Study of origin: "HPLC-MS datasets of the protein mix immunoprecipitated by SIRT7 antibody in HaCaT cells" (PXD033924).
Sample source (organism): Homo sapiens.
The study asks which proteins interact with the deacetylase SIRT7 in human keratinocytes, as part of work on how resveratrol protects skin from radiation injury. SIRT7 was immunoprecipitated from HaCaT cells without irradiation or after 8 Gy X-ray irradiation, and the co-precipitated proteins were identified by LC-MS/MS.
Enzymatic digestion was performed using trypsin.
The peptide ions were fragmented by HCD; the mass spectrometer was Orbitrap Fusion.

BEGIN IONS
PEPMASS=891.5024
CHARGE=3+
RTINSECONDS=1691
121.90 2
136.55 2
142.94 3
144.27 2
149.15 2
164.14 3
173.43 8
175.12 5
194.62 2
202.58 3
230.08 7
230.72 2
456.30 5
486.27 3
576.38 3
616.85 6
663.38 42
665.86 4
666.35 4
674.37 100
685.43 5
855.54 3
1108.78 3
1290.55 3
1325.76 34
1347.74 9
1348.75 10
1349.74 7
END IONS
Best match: NLLAVDVFRSPLSRAFQLVEEIR, 60%; or something else, 40%
Precursor neutral mass: 2671.485 Da
Ion assignments: 175.12 -> y1, 663.38 -> b12++, 665.86 -> y11-NH3++, 674.37 -> y11++, 1325.76 -> b12, 1347.74 -> y11, 1348.75 -> y11 M+1